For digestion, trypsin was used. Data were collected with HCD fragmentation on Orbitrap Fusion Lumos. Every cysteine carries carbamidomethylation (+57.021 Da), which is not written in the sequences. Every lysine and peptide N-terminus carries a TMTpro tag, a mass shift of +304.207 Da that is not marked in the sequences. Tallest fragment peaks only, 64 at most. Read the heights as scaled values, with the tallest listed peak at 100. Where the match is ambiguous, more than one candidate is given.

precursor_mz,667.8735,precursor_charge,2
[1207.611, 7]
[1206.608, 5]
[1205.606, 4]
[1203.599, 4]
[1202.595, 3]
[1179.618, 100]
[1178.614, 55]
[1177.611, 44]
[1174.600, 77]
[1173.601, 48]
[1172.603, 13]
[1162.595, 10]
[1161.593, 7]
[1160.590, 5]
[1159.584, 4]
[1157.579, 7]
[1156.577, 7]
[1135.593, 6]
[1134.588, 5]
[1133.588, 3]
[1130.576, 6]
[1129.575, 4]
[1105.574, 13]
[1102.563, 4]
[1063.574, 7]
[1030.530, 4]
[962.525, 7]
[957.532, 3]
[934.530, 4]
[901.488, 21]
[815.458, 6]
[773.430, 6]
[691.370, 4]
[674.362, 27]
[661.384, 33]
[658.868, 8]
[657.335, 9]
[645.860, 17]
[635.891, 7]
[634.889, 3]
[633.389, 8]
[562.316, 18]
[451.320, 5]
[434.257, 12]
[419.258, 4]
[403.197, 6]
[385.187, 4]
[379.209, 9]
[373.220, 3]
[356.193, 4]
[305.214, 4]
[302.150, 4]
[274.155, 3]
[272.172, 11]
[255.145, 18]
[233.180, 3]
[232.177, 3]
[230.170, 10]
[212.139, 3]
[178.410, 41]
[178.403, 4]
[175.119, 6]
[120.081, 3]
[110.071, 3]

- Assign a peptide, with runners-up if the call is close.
  1. EQVPGFTPR - 0.99

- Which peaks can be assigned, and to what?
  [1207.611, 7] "?"
[1206.608, 5] "?"
[1205.606, 4] "?"
[1203.599, 4] "?"
[1202.595, 3] "?"
[1179.618, 100] "?"
[1178.614, 55] "?"
[1177.611, 44] "?"
[1174.600, 77] "?"
[1173.601, 48] "?"
[1172.603, 13] "?"
[1162.595, 10] "?"
[1161.593, 7] "?"
[1160.590, 5] "?"
[1159.584, 4] "?"
[1157.579, 7] "?"
[1156.577, 7] "?"
[1135.593, 6] "?"
[1134.588, 5] "?"
[1133.588, 3] "?"
[1130.576, 6] "?"
[1129.575, 4] "?"
[1105.574, 13] "?"
[1102.563, 4] "?"
[1063.574, 7] "b7"
[1030.530, 4] "?"
[962.525, 7] "b6"
[957.532, 3] "?"
[934.530, 4] "a6"
[901.488, 21] "y8"
[815.458, 6] "b5"
[773.430, 6] "y7"
[691.370, 4] "?"
[674.362, 27] "y6"
[661.384, 33] "b3"
[658.868, 8] "p-H2O++"
[657.335, 9] "y6-NH3"
[645.860, 17] "?"
[635.891, 7] "?"
[634.889, 3] "?"
[633.389, 8] "a3"
[562.316, 18] "b2"
[451.320, 5] "?"
[434.257, 12] "b1"
[419.258, 4] "?"
[403.197, 6] "internal PGFT"
[385.187, 4] "?"
[379.209, 9] "?"
[373.220, 3] "y3"
[356.193, 4] "y3-NH3"
[305.214, 4] "intact tag"
[302.150, 4] "internal PGF"
[274.155, 3] "?"
[272.172, 11] "y2"
[255.145, 18] "y2-NH3"
[233.180, 3] "?"
[232.177, 3] "?"
[230.170, 10] "?"
[212.139, 3] "?"
[178.410, 41] "?"
[178.403, 4] "?"
[175.119, 6] "y1"
[120.081, 3] "imm. F"
[110.071, 3] "?"

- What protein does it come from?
  C-1-tetrahydrofolate synthase, cytoplasmic (MTHFD1, P11586), residues 29 to 37.

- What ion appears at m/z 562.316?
  The signal at m/z 562.316 is annotated b2: the first 2 residues (EQ), charge 1+.